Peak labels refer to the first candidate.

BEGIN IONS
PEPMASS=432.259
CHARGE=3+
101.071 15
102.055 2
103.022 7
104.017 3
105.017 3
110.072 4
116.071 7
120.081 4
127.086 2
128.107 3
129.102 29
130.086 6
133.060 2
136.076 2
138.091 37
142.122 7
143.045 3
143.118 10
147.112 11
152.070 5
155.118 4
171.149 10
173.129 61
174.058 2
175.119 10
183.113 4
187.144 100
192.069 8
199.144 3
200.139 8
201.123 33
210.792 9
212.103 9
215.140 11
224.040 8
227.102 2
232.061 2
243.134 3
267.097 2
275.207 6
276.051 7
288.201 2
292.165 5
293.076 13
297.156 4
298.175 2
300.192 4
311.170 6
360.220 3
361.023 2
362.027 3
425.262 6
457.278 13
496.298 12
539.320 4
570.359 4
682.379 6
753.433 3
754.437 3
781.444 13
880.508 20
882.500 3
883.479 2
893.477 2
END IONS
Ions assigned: 147.112 (y(1)) | 275.207 (y(2)) | 539.320 (y(4)) | 682.379 (y(5)) | 781.444 (y(6)) | 880.508 (y(7)) | 215.140 (b(2)) | 129.102 (y(1)-H2O) | 130.086 (y(1)-NH3) | 298.175 (b(3)-H2O) | 187.144 (a(2)) | 300.192 (TVV internal) | 136.076 (immonium Y)
Interpretation: TITVVVE[Methyl]TYKK, probability 90%
Modifications: methylation on E7 | Cleavages seen: 7 of 10 | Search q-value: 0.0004 | Protein's organism: Bacillus subtilis | Neutral mass: 1293.755 Da | Residues whose order the peaks leave open: T1-I2, T3-V4, T8-Y9

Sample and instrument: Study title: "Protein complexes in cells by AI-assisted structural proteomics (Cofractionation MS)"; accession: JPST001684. Sample species: Bacillus subtilis subsp. subtilis str. 168. The study maps protein–protein interactions in Bacillus subtilis by combining in-cell crosslinking MS, co-fractionation MS and AlphaFold-Multimer structure prediction. In this co-fractionation dataset, lysates of cells crosslinked in vivo with DSSO and of untreated cells (three replicates each) were separated by size exclusion chromatography and fractions analysed by label-free LC-MS/MS to compare co-elution profiles. Experimental condition: strain: 168. The enzyme used for digestion was trypsin. Mass spectrometer used: Q Exactive.